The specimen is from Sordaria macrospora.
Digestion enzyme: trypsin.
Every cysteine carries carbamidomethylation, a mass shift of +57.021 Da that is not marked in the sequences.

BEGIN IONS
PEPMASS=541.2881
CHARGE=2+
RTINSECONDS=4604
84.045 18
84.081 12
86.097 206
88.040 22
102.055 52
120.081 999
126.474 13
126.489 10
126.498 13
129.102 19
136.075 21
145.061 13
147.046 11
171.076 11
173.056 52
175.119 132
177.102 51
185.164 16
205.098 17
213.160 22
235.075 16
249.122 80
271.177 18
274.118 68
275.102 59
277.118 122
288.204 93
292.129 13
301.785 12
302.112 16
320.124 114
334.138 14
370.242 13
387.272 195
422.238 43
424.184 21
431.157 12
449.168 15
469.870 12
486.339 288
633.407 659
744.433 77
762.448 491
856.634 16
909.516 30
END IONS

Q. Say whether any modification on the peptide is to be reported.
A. No, there is none to report.

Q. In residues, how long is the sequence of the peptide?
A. The peptide is 9 residues long.

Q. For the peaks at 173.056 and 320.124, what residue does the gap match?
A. The distance between the peaks is 147.068, which fits the residue mass of phenylalanine (F), 147.068.

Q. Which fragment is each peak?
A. 175.119 (y1), 288.204 (y2), 387.272 (y3), 486.339 (y4), 633.407 (y5), 762.448 (y6), 909.516 (y7), 173.056 (b2), 320.124 (b3), 449.168 (b4), 271.177 (y2-17), 370.242 (y3-17), 744.433 (y6-18), 302.112 (b3-18), 431.157 (b4-18), 88.040 (a1), 145.061 (a2), 292.129 (a3), 177.102 (internal GF-28), 185.164 (internal VL-28), 205.098 (internal GF), 213.160 (internal VL), 249.122 (internal FE-28), 277.118 (internal FE), 334.138 (internal GFE), 424.184 (internal FEF), 84.045 (E-18 immonium), 86.097 (L/I immonium), 102.055 (E immonium), 120.081 (F immonium)

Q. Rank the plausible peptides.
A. DGFEFVVLR
Confidence: very high

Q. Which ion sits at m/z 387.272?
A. It is y3 at m/z 387.272: the last 3 residues (VLR), charge 1+.

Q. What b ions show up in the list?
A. b2, b3 and b4.

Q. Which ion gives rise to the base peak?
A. That's F immonium at m/z 120.081, in other words the immonium ion of phenylalanine.

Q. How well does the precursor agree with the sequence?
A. The calculated m/z is 541.2875, so the error is +1.2 ppm.